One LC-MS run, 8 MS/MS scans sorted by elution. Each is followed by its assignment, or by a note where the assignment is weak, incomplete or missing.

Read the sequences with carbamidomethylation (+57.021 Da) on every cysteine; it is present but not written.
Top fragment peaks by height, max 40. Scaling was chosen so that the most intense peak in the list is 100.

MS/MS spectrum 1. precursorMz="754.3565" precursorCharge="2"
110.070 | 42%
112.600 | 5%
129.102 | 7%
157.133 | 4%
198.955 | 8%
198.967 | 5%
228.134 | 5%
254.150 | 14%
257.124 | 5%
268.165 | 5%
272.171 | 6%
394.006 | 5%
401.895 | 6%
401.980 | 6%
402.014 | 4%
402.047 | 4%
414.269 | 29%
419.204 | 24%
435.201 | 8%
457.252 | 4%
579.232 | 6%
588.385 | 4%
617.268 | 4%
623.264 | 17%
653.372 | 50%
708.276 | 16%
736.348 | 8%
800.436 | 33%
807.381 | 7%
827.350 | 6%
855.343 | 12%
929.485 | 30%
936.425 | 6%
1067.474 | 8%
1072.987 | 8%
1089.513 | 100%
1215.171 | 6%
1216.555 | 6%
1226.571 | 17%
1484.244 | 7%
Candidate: AIQQMEALGMCQK (prob. 0.90)
Modifications: only the fixed ones; Formula: C61H106N18O20S3; Monoisotopic mass: 1506.6993 Da
Peak assignments:
110.070 | 42% (unassigned)
112.600 | 5% (unassigned)
129.102 | 7% (y1-18)
157.133 | 4% (a2)
198.955 | 8% (unassigned)
198.967 | 5% (unassigned)
228.134 | 5% (unassigned)
254.150 | 14% (unassigned)
257.124 | 5% (unassigned)
268.165 | 5% (unassigned)
272.171 | 6% (unassigned)
394.006 | 5% (unassigned)
401.895 | 6% (unassigned)
401.980 | 6% (unassigned)
402.014 | 4% (unassigned)
402.047 | 4% (unassigned)
414.269 | 29% (unassigned)
419.204 | 24% (unassigned)
435.201 | 8% (y3)
457.252 | 4% (unassigned)
579.232 | 6% (unassigned)
588.385 | 4% (unassigned)
617.268 | 4% (unassigned)
623.264 | 17% (y5)
653.372 | 50% (unassigned)
708.276 | 16% (unassigned)
736.348 | 8% (y6)
800.436 | 33% (unassigned)
807.381 | 7% (y7)
827.350 | 6% (unassigned)
855.343 | 12% (unassigned)
929.485 | 30% (unassigned)
936.425 | 6% (y8)
1067.474 | 8% (y9)
1072.987 | 8% (unassigned)
1089.513 | 100% (unassigned)
1215.171 | 6% (unassigned)
1216.555 | 6% (unassigned)
1226.571 | 17% (unassigned)
1484.244 | 7% (unassigned)

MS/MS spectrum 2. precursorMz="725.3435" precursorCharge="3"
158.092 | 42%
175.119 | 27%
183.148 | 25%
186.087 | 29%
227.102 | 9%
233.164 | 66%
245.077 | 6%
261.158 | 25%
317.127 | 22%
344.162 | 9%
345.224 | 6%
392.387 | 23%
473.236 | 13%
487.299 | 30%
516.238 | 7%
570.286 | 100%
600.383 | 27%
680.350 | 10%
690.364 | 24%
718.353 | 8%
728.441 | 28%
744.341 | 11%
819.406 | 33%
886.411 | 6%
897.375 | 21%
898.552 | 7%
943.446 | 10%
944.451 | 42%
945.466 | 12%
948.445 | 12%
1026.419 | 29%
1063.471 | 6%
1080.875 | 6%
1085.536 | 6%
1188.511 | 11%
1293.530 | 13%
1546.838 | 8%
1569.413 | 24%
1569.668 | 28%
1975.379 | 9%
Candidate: NADMEPVM(+15.99)QEDAVQIAAVAR (prob. 0.50); or NADM(+15.99)EPVMQEDAVQIAAVAR (prob. 0.35)
Peak assignments (top candidate):
158.092 | 42% (a2)
175.119 | 27% (y1)
183.148 | 25% (unassigned)
186.087 | 29% (b2)
227.102 | 9% (unassigned)
233.164 | 66% (unassigned)
245.077 | 6% (unassigned)
261.158 | 25% (unassigned)
317.127 | 22% (unassigned)
344.162 | 9% (int. PVM(+15.99))
345.224 | 6% (y3)
392.387 | 23% (unassigned)
473.236 | 13% (unassigned)
487.299 | 30% (y5)
516.238 | 7% (unassigned)
570.286 | 100% (unassigned)
600.383 | 27% (y6)
680.350 | 10% (unassigned)
690.364 | 24% (unassigned)
718.353 | 8% (unassigned)
728.441 | 28% (y7)
744.341 | 11% (unassigned)
819.406 | 33% (unassigned)
886.411 | 6% (unassigned)
897.375 | 21% (unassigned)
898.552 | 7% (y9)
943.446 | 10% (unassigned)
944.451 | 42% (unassigned)
945.466 | 12% (unassigned)
948.445 | 12% (unassigned)
1026.419 | 29% (unassigned)
1063.471 | 6% (unassigned)
1080.875 | 6% (unassigned)
1085.536 | 6% (unassigned)
1188.511 | 11% (unassigned)
1293.530 | 13% (unassigned)
1546.838 | 8% (unassigned)
1569.413 | 24% (unassigned)
1569.668 | 28% (unassigned)
1975.379 | 9% (unassigned)

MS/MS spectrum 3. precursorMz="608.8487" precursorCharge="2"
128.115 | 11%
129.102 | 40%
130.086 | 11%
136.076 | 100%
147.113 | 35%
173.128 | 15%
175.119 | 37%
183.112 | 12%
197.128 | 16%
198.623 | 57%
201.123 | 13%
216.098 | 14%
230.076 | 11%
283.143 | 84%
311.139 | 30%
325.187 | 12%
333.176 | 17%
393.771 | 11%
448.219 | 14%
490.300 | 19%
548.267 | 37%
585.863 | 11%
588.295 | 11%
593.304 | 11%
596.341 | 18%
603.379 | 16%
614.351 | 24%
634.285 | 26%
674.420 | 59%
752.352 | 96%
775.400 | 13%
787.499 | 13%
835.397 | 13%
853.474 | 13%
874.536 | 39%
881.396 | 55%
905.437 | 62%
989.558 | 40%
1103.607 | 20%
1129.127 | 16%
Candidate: LNDSLALLTTR (prob. 0.99)
Modifications: none; Formula: C52H93N15O18; Monoisotopic mass: 1215.6823 Da
Peak assignments:
128.115 | 11% (unassigned)
129.102 | 40% (unassigned)
130.086 | 11% (unassigned)
136.076 | 100% (unassigned)
147.113 | 35% (unassigned)
173.128 | 15% (unassigned)
175.119 | 37% (y1)
183.112 | 12% (unassigned)
197.128 | 16% (unassigned)
198.623 | 57% (unassigned)
201.123 | 13% (unassigned)
216.098 | 14% (unassigned)
230.076 | 11% (unassigned)
283.143 | 84% (unassigned)
311.139 | 30% (unassigned)
325.187 | 12% (unassigned)
333.176 | 17% (unassigned)
393.771 | 11% (unassigned)
448.219 | 14% (unassigned)
490.300 | 19% (y4)
548.267 | 37% (unassigned)
585.863 | 11% (unassigned)
588.295 | 11% (unassigned)
593.304 | 11% (unassigned)
596.341 | 18% (unassigned)
603.379 | 16% (y5)
614.351 | 24% (unassigned)
634.285 | 26% (unassigned)
674.420 | 59% (y6)
752.352 | 96% (unassigned)
775.400 | 13% (unassigned)
787.499 | 13% (y7)
835.397 | 13% (unassigned)
853.474 | 13% (unassigned)
874.536 | 39% (y8)
881.396 | 55% (unassigned)
905.437 | 62% (unassigned)
989.558 | 40% (y9)
1103.607 | 20% (y10)
1129.127 | 16% (unassigned)

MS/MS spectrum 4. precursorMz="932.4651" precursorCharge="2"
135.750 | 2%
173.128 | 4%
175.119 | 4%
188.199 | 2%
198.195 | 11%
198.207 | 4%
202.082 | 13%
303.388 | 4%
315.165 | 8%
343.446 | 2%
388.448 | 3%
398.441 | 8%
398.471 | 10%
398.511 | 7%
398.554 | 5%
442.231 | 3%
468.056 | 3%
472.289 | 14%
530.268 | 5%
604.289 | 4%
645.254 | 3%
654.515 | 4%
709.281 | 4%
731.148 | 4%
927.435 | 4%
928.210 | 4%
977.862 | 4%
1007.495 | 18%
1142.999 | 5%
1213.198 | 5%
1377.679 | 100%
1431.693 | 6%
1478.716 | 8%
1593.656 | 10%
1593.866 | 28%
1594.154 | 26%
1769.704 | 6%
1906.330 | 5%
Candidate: SNLATPSSVGYWEPVTR (prob. 0.90)
Modifications: none; Formula: C83H126N22O27; Monoisotopic mass: 1862.9163 Da
Peak assignments:
135.750 | 2% (unassigned)
173.128 | 4% (unassigned)
175.119 | 4% (y1)
188.199 | 2% (unassigned)
198.195 | 11% (unassigned)
198.207 | 4% (unassigned)
202.082 | 13% (b2)
303.388 | 4% (unassigned)
315.165 | 8% (b3)
343.446 | 2% (unassigned)
388.448 | 3% (unassigned)
398.441 | 8% (unassigned)
398.471 | 10% (unassigned)
398.511 | 7% (unassigned)
398.554 | 5% (unassigned)
442.231 | 3% (unassigned)
468.056 | 3% (unassigned)
472.289 | 14% (y4)
530.268 | 5% (unassigned)
604.289 | 4% (unassigned)
645.254 | 3% (unassigned)
654.515 | 4% (unassigned)
709.281 | 4% (unassigned)
731.148 | 4% (unassigned)
927.435 | 4% (unassigned)
928.210 | 4% (unassigned)
977.862 | 4% (unassigned)
1007.495 | 18% (y8)
1142.999 | 5% (unassigned)
1213.198 | 5% (unassigned)
1377.679 | 100% (y12)
1431.693 | 6% (unassigned)
1478.716 | 8% (y13)
1593.656 | 10% (unassigned)
1593.866 | 28% (unassigned)
1594.154 | 26% (unassigned)
1769.704 | 6% (unassigned)
1906.330 | 5% (unassigned)

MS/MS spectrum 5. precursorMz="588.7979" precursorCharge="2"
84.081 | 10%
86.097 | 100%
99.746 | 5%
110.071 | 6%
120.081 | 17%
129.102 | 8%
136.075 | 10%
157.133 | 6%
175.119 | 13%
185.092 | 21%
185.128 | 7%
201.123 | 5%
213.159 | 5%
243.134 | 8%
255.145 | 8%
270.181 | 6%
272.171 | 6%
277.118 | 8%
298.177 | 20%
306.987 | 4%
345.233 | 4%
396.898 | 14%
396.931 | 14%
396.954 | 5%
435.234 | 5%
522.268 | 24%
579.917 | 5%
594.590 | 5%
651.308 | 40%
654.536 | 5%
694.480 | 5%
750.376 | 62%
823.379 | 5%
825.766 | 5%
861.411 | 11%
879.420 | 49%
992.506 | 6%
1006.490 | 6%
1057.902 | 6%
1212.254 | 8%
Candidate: (+42.01)-AALEVESYPR (prob. 0.99)
Modifications: acetylation on the N-terminus; Formula: C52H81N13O18; Monoisotopic mass: 1175.5823 Da
Peak assignments:
84.081 | 10% (unassigned)
86.097 | 100% (immonium L/I)
99.746 | 5% (unassigned)
110.071 | 6% (unassigned)
120.081 | 17% (unassigned)
129.102 | 8% (unassigned)
136.075 | 10% (immonium Y)
157.133 | 6% (int. AL-28)
175.119 | 13% (y1)
185.092 | 21% (b2)
185.128 | 7% (int. AL)
201.123 | 5% (unassigned)
213.159 | 5% (unassigned)
243.134 | 8% (int. LE)
255.145 | 8% (y2-17)
270.181 | 6% (a3)
272.171 | 6% (y2)
277.118 | 8% (unassigned)
298.177 | 20% (b3)
306.987 | 4% (unassigned)
345.233 | 4% (unassigned)
396.898 | 14% (unassigned)
396.931 | 14% (unassigned)
396.954 | 5% (unassigned)
435.234 | 5% (y3)
522.268 | 24% (y4)
579.917 | 5% (unassigned)
594.590 | 5% (unassigned)
651.308 | 40% (y5)
654.536 | 5% (unassigned)
694.480 | 5% (unassigned)
750.376 | 62% (y6)
823.379 | 5% (unassigned)
825.766 | 5% (unassigned)
861.411 | 11% (y7-18)
879.420 | 49% (y7)
992.506 | 6% (y8)
1006.490 | 6% (unassigned)
1057.902 | 6% (unassigned)
1212.254 | 8% (unassigned)

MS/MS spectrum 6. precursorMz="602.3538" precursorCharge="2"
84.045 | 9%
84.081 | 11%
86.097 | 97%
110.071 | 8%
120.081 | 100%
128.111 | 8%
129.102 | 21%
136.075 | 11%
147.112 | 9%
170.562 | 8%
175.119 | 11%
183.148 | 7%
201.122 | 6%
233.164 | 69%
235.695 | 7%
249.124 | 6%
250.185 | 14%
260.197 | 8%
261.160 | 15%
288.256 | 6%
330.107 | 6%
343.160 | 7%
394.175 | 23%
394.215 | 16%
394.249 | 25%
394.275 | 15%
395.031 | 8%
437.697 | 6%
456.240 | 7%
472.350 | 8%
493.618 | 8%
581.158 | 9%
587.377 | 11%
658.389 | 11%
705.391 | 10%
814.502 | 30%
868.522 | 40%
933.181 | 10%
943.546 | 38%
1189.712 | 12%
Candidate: LFEVQDIVLK (prob. 0.99)
Modifications: none; Formula: C57H94N12O16; Monoisotopic mass: 1202.6911 Da
Peak assignments:
84.045 | 9% (immonium E-18)
84.081 | 11% (immonium K-17)
86.097 | 97% (immonium L/I)
110.071 | 8% (unassigned)
120.081 | 100% (immonium F)
128.111 | 8% (unassigned)
129.102 | 21% (y1-18)
136.075 | 11% (unassigned)
147.112 | 9% (y1)
170.562 | 8% (unassigned)
175.119 | 11% (unassigned)
183.148 | 7% (unassigned)
201.122 | 6% (unassigned)
233.164 | 69% (a2)
235.695 | 7% (unassigned)
249.124 | 6% (unassigned)
250.185 | 14% (unassigned)
260.197 | 8% (y2)
261.160 | 15% (b2)
288.256 | 6% (unassigned)
330.107 | 6% (unassigned)
343.160 | 7% (int. VQD)
394.175 | 23% (unassigned)
394.215 | 16% (unassigned)
394.249 | 25% (unassigned)
394.275 | 15% (unassigned)
395.031 | 8% (unassigned)
437.697 | 6% (unassigned)
456.240 | 7% (unassigned)
472.350 | 8% (y4)
493.618 | 8% (unassigned)
581.158 | 9% (unassigned)
587.377 | 11% (y5)
658.389 | 11% (unassigned)
705.391 | 10% (unassigned)
814.502 | 30% (y7)
868.522 | 40% (unassigned)
933.181 | 10% (unassigned)
943.546 | 38% (y8)
1189.712 | 12% (unassigned)

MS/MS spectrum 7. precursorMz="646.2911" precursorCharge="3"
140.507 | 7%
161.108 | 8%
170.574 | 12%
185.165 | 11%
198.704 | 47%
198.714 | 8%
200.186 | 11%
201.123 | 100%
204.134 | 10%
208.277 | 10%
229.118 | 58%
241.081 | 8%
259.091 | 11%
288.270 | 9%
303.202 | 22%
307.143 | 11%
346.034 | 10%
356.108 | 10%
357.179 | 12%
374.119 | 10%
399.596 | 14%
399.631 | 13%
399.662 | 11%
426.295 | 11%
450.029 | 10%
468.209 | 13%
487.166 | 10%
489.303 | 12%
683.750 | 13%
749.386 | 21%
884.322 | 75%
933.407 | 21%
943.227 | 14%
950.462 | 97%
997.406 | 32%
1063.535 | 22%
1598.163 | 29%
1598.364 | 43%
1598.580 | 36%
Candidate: (+42.01)-AEEDVAALVIDNGSGM(+15.99)CK (prob. 0.60)
Peak assignments:
140.507 | 7% (unassigned)
161.108 | 8% (unassigned)
170.574 | 12% (unassigned)
185.165 | 11% (unassigned)
198.704 | 47% (unassigned)
198.714 | 8% (unassigned)
200.186 | 11% (unassigned)
201.123 | 100% (unassigned)
204.134 | 10% (unassigned)
208.277 | 10% (unassigned)
229.118 | 58% (unassigned)
241.081 | 8% (unassigned)
259.091 | 11% (unassigned)
288.270 | 9% (unassigned)
303.202 | 22% (unassigned)
307.143 | 11% (y2)
346.034 | 10% (unassigned)
356.108 | 10% (unassigned)
357.179 | 12% (unassigned)
374.119 | 10% (unassigned)
399.596 | 14% (unassigned)
399.631 | 13% (unassigned)
399.662 | 11% (unassigned)
426.295 | 11% (unassigned)
450.029 | 10% (unassigned)
468.209 | 13% (unassigned)
487.166 | 10% (b4)
489.303 | 12% (unassigned)
683.750 | 13% (unassigned)
749.386 | 21% (unassigned)
884.322 | 75% (y8)
933.407 | 21% (y9-64)
943.227 | 14% (unassigned)
950.462 | 97% (unassigned)
997.406 | 32% (y9)
1063.535 | 22% (unassigned)
1598.163 | 29% (unassigned)
1598.364 | 43% (unassigned)
1598.580 | 36% (unassigned)
Probably co-isolated: DLLSNMESVVGK (2+, m/z 646.33): y2 at 204.134, b2 at 229.118, y3 at 303.202, y5 at 489.303, y7 at 749.386, y9 at 950.462

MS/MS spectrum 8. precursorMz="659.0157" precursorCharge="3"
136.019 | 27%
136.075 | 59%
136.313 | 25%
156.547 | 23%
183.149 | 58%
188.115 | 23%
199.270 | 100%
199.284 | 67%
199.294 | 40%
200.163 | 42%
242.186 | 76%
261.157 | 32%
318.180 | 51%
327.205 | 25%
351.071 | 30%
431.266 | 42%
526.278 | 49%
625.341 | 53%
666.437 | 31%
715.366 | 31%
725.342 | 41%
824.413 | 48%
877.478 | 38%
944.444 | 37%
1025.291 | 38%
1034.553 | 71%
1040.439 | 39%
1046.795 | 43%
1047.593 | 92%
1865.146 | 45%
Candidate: HFIQVESVPLVSEFSQK selected as M+1 (prob. 0.90)
Modifications: none; Formula: C91H140N22O27; Monoisotopic mass: 1973.0258 Da
Peak assignments:
136.019 | 27% (unassigned)
136.075 | 59% (unassigned)
136.313 | 25% (unassigned)
156.547 | 23% (unassigned)
183.149 | 58% (unassigned)
188.115 | 23% (unassigned)
199.270 | 100% (unassigned)
199.284 | 67% (unassigned)
199.294 | 40% (unassigned)
200.163 | 42% (unassigned)
242.186 | 76% (unassigned)
261.157 | 32% (unassigned)
318.180 | 51% (unassigned)
327.205 | 25% (unassigned)
351.071 | 30% (unassigned)
431.266 | 42% (unassigned)
526.278 | 49% (b4)
625.341 | 53% (b5)
666.437 | 31% (unassigned)
715.366 | 31% (unassigned)
725.342 | 41% (y6)
824.413 | 48% (y7)
877.478 | 38% (unassigned)
944.444 | 37% (unassigned)
1025.291 | 38% (unassigned)
1034.553 | 71% (y9)
1040.439 | 39% (unassigned)
1046.795 | 43% (unassigned)
1047.593 | 92% (unassigned)
1865.146 | 45% (unassigned)

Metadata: Organism: Schistosoma mansoni. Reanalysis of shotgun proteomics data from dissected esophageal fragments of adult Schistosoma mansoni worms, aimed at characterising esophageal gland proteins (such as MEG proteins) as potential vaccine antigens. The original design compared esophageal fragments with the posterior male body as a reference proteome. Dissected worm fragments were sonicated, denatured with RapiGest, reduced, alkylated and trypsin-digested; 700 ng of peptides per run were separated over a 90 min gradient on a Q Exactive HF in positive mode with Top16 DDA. Sample details: material: esophageal fragment of adult worm; time: adult, 45 days after mouse infection. Protein cleavage by trypsin. MS used: Q Exactive HF.